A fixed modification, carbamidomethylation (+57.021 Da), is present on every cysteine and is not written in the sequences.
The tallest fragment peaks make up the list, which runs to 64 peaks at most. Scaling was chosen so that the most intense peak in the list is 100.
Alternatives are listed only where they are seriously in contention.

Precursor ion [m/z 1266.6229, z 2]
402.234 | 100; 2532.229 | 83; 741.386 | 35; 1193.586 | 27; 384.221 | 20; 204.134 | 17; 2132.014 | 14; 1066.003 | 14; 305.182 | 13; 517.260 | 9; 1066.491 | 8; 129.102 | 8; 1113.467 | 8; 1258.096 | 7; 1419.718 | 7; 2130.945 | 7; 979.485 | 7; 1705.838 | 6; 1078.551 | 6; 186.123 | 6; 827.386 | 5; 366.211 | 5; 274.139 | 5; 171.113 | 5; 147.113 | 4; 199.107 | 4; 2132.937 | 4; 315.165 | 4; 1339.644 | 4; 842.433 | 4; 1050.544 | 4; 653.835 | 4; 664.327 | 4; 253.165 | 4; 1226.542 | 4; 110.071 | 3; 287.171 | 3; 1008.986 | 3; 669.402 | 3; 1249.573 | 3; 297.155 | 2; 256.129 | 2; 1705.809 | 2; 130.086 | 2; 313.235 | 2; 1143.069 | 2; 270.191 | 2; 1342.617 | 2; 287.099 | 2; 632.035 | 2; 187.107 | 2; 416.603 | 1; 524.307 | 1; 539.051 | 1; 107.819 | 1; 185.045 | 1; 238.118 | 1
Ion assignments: y1 = 147.113 | y2 = 204.134 | y3 = 305.182 | y4 = 402.234 | y5 = 517.260 | y6 = 664.327 | y7 = 827.386 | y10 = 1113.467 | y12 = 1339.644 | b2 = 270.191 | b6 = 741.386 | b7 = 842.433 | b8 = 979.485 | b9 = 1078.551 | b10 = 1193.586 | b11²⁺ = 653.835 | b15 = 1705.838 | b18²⁺ = 1066.003 | y1-H2O = 129.102 | y1-NH3 = 130.086 | y2-H2O = 186.123 | y2-NH3 = 187.107 | y3-H2O = 287.171 | y4-H2O = 384.221 | b2-NH3 = 253.165 | precursor-NH3²⁺ = 1258.096 | precursor = 2532.229 | internal-LG = 171.113 | internal-PT = 199.107 | internal-PTG-H2O = 238.118 | internal-PTG = 256.129 | internal-GND = 287.099 | imm. H = 110.071
Rank 1: LRDIQDTHVDLLGNDYFDPTGK (0.99)
Calculated monoisotopic mass: 2531.2292 Da; Precursor error: +0.8 ppm

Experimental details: Proteins were subjected to digestion with trypsin. These spectra were measured on Q Exactive. Processing: isotope clusters collapsed and converted to charge 1; other peaks left as measured.